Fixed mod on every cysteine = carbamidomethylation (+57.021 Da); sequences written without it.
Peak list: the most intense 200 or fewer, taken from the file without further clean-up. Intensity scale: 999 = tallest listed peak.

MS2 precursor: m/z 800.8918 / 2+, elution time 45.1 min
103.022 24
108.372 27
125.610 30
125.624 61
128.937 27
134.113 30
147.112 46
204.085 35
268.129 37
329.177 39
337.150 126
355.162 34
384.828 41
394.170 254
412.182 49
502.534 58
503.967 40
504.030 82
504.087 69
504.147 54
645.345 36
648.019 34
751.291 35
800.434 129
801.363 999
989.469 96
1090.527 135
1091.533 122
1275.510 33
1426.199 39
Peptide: Q[-17.0265]VGSGVTTDQVQAEAK
Confidence: outside chance
Runners-up: -
Identified fragments: 147.11 [y1]; 268.13 [b3]; 329.18 [y3-H2O]; 337.15 [b4-H2O]; 355.16 [b4]; 394.17 [b5-H2O]; 412.18 [b5]; 645.35 [y6]; 989.47 [y9]; 1090.53 [y10]; 1091.53 [y10 M+1]

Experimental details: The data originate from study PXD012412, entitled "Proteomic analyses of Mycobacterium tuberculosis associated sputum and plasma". Species listed for the study: Mycobacterium tuberculosis and Homo sapiens. Sample details: extract: FASP tryptic digest. Peptides were produced with trypsin as the protease. MS2 spectra: HCD, acquired on Q Exactive.